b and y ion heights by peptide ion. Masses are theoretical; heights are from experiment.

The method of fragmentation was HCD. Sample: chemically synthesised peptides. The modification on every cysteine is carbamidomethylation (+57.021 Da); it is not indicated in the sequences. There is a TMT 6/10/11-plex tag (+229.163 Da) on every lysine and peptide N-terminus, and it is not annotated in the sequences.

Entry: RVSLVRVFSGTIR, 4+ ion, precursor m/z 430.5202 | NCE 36
175.119 100 y1
193.639 23 b1^2+
286.690 8 b3^2+
288.203 23 y2
314.213 29 b6^3+
343.232 30 b4^2+
389.251 17 y3
392.766 17 b5^2+
425.270 5 b9^3+
444.277 20 b10^3+
446.272 65 y4
477.959 30 b11^3+
515.654 11 b12^3+
517.809 56 y9^2+
533.304 98 y5
572.372 5 b3
574.351 30 y10^2+
617.867 50 y11^2+
665.911 18 b10^2+
667.401 27 y12^2+
680.373 33 y6
716.435 17 b11^2+
779.441 21 y7

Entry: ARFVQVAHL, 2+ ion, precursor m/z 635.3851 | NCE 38
132.102 3 y1
269.161 100 y2
301.207 3 b1
340.198 17 y3
352.226 3 b4^2+
416.256 35 b5^2+
439.266 3 y4
457.308 6 b2
465.790 38 b6^2+
501.308 67 b7^2+
567.325 1 y5
569.838 27 b8^2+
604.377 3 b3
703.445 5 b4
831.504 16 b5
930.572 20 b6
1001.609 48 b7

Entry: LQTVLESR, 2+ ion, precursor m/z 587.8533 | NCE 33
175.119 17 y1
262.151 100 y2
343.254 16 b1
391.194 2 y3
471.313 10 b2
504.278 3 y4
572.361 12 b3
603.346 3 y5
671.429 25 b4
704.394 8 y6
784.513 21 b5
832.452 17 y7
913.556 59 b6
1000.588 7 b7